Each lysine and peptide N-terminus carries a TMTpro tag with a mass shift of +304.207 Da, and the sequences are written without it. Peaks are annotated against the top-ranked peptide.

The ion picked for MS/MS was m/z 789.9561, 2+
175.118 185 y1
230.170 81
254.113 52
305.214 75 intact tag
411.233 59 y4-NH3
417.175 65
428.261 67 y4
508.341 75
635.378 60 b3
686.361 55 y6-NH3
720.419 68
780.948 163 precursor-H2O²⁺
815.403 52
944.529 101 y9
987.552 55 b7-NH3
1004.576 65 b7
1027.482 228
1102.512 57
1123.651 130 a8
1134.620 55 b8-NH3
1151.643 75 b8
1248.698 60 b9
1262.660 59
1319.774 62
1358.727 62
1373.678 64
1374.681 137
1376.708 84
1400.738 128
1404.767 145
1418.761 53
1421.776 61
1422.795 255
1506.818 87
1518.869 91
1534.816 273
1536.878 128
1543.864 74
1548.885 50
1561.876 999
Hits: {"SSRAGLQFPVGR": "fairly high"}
Monoisotopic mass: 1577.8963 Da | Cleavages seen: 5 of 11 | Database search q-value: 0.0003 | Measured neutral mass: 1577.898 Da | Order not shown by the fragments: S1-R3, A4-Q7, V10-G11

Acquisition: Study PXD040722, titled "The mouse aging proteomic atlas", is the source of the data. The analysed material came from Mus musculus. Sample conditions: strain: C57BL/6J; genotype: wild type; mixed in run: ages 6, 15, 24 and 30 months. The protease here was trypsin. Measurements were performed with Orbitrap Fusion Lumos as the instrument.